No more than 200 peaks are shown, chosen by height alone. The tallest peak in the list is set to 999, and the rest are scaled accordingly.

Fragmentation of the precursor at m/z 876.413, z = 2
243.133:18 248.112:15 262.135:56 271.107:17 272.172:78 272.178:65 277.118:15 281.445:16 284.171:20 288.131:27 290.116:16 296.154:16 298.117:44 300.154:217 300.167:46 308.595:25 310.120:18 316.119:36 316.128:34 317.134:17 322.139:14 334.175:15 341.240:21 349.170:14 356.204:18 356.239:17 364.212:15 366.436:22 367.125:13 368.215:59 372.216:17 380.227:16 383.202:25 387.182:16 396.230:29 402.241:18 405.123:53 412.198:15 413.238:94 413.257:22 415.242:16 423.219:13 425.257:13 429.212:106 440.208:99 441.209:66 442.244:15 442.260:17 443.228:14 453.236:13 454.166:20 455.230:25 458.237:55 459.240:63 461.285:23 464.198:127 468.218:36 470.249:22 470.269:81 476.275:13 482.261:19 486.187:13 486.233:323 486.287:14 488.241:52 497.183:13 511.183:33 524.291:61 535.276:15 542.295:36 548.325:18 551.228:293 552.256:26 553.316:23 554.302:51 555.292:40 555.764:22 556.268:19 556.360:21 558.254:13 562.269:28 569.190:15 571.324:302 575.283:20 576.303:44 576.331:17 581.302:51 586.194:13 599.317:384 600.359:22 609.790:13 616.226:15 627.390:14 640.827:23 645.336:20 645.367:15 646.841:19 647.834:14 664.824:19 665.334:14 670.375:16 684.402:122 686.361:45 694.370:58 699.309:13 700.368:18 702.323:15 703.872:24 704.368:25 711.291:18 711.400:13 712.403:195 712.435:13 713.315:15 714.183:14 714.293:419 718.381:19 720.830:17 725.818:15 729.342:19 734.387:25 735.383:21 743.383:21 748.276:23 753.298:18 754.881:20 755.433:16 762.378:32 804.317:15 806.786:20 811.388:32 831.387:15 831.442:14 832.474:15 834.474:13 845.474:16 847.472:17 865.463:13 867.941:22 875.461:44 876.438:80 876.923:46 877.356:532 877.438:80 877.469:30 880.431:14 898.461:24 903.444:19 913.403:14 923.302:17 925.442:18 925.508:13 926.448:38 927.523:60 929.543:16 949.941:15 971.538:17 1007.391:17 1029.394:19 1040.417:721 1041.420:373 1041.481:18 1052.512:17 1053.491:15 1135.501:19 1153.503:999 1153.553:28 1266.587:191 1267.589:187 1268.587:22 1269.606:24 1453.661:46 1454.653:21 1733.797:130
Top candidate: GLEWIIYYYSDSDK
Chance of being right: 99%
Elemental formula: C83H114N16O26 | Backbone bonds with an ion: 8 of 13 | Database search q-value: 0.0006 | Stretches of unproven order: G1-E3, S12-K14
Fragment ions:
m/z 1153.503: y9
m/z 1040.417: y8
m/z 714.293: y6
m/z 599.317: b5
m/z 1041.420: y8 13C
m/z 486.233: b4
m/z 571.324: a5
m/z 551.228: y5
m/z 300.154: b3
m/z 712.403: b6
m/z 1266.587: y10
m/z 1267.589: y10 13C
m/z 464.198: y4
m/z 684.402: a6
m/z 429.212: int(LEW)
m/z 458.237: a4
m/z 405.123: int(SDSD)
m/z 581.302: b5-H2O
m/z 300.167: int(WI)
m/z 298.117: int(EW-H2O)
m/z 542.295: int(LEWI)
m/z 468.218: b4-H2O
m/z 316.128: int(EW)
m/z 288.131: int(EW-CO)
m/z 1268.587: y10 13C2
m/z 243.133: int(LE)
m/z 317.134: int(EW) 13C
m/z 349.170: y3

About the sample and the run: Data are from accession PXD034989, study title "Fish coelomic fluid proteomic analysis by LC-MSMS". Digestion enzyme: trypsin. Analysis was carried out on timsTOF Pro.